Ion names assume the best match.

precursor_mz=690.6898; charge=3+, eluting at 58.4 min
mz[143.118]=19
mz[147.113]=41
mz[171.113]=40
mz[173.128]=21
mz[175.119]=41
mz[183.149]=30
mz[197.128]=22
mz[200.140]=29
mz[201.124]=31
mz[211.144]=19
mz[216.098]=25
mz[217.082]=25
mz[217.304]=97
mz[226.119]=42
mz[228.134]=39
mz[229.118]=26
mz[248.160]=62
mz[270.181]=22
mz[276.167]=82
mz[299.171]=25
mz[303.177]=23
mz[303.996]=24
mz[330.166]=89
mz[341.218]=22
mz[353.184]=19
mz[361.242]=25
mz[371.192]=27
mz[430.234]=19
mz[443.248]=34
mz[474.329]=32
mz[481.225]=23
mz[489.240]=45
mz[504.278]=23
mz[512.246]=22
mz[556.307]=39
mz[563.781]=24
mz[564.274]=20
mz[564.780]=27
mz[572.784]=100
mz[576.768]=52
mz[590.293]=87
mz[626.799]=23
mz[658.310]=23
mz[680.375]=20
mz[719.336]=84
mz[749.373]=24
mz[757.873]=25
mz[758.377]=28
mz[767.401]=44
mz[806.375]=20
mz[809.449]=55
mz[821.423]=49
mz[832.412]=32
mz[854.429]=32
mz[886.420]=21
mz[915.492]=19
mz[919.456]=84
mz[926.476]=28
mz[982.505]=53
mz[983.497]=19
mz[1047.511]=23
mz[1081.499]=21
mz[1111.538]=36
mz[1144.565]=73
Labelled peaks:
- 175.119: y1 +R
- 303.177: y3 +GA
- 489.240: y5 +GE
- 590.293: y6 +T
- 719.336: y7 +E
- 832.412: y8 +L
- 919.456: y9 +S
- 1047.511: y10 +Q
- 1144.565: y11 +P
- 572.784: y11++
- 757.873: y15++
- 556.307: b6
- 926.476: b10
- 563.781: y11-H2O++
- 564.274: y11-NH3++
- 749.373: y15-NH3++
- 330.166: int(SLE)
- 371.192: int(PTAT)
- 564.780: y11-NH3++ 13C
- 758.377: y15++ 13C
Sequence: AGLSQVPTATPQSLETGEGAR
Reliability: 99%
Competing matches: none found
PTMs: none; Molecular formula: C86H144N26O33; Theoretical neutral mass: 2069.0389 Da; Bond coverage: 10 of 20; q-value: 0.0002; Source protein: Double PHD fingers 3 (DPF3, A0ABI0P5R0); Residues the ladder does not order: A1-V6, P7-T10, G17-E18, G19-A20
Apparently also in the isolation window: GLVESQSSFGTLR (2+, m/z 690.86): b2 171.113, b3 270.181, y6 680.375, y7 767.401, y10 1111.538

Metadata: Organism of origin: Bos taurus. Sample details: material: testes parenchyma. The enzyme used for digestion was trypsin. Acquired on Q Exactive with HCD.